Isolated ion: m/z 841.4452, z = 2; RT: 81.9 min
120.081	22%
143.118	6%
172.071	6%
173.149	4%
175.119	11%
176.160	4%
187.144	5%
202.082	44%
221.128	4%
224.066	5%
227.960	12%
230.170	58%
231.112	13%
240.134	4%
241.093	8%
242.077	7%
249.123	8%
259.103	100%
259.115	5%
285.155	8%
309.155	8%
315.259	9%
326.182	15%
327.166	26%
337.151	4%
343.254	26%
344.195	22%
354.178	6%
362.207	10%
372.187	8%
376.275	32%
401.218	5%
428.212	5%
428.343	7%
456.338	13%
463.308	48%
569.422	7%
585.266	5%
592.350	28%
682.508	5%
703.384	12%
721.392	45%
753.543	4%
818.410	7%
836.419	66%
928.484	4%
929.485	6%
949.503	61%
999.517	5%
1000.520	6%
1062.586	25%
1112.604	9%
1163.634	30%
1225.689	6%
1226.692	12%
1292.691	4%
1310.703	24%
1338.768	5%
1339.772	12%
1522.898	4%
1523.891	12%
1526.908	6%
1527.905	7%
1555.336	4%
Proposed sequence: SNGIFTLLDEESK(+229.16)
Probability: 99%
Other possibilities: -
Molecular formula: C71[13C]4H121N16[15N]O26; Calculated mass: 1680.8773 Da; Explained intensity: 71%; From protein: Myosin heavy chain 95F (jar, Q01989); Location: 522-534; Organism: Drosophila melanogaster; Neutral mass: 1680.876 Da; Order taken from the database: S1-N2
Annotated peaks: [(120.081, "imm F"), (172.071, "internal-NG"), (202.082, "b2+"), (221.128, "internal-FT-CO"), (230.170, "tag ion"), (231.112, "internal-FT-H2O"), (241.093, "b3-H2O+"), (242.077, "b3-NH3+"), (249.123, "internal-FT"), (259.103, "b3+"), (285.155, "internal-NGI"), (344.195, "a4+"), (354.178, "b4-H2O+"), (362.207, "internal-IFT"), (372.187, "b4+"), (376.275, "y1+"), (463.308, "y2+"), (592.350, "y3+"), (703.384, "y4-H2O+"), (721.392, "y4+"), (818.410, "y5-H2O+"), (836.419, "y5+"), (949.503, "y6+"), (1062.586, "y7+"), (1163.634, "y8+"), (1292.691, "y9-H2O+"), (1310.703, "y9+")]

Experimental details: The sample was obtained from Drosophila melanogaster. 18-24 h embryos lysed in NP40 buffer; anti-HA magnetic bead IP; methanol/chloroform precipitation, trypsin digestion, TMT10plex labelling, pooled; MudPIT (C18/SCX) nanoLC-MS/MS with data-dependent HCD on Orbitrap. Sample conditions: material: embryos; time: 18-24 h after egg laying; extract: anti-HA immunoprecipitation; mixed conditions: BRWD3-HA IP and Oregon-R control IP, 3 replicates each. The proteins underwent trypsin digestion. Instrument and fragmentation method: Orbitrap Fusion, HCD.